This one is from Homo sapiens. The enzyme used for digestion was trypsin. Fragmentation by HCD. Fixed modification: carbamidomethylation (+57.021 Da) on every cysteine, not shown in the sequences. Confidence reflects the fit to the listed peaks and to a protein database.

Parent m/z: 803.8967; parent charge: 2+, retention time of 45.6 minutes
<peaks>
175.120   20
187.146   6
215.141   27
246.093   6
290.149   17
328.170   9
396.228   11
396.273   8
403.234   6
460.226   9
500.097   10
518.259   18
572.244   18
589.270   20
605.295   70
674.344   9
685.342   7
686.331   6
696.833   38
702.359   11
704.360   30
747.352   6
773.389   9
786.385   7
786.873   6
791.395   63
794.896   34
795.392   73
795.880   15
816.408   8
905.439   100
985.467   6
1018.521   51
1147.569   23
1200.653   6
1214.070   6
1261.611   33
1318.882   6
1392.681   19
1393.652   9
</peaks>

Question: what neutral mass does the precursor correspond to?
1605.779 Da, i.e. (m/z − 1.00728) × 2.

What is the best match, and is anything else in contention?
LTMNELNSVSDLDR, firm, 99%

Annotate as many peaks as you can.
175.120,y1
187.146,a2
215.141,b2
246.093,internal MN
290.149,y2
328.170,b3-H2O
403.234,y3
460.226,b4
518.259,y4
572.244,b5-NH3
589.270,b5
605.295,y5
696.833,y12++
702.359,b6
704.360,y6
747.352,y13++
773.389,y7-H2O
791.395,y7
794.896,prec-H2O++
795.392,prec-NH3++
816.408,b7
905.439,y8
985.467,b9-NH3
1018.521,y9
1147.569,y10
1261.611,y11

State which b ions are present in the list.
b2, b4, b5, b6 and b7.

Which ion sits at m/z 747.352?
The peak at m/z 747.352 is y13++: the last 13 residues (TMNELNSVSDLDR), charge 2+.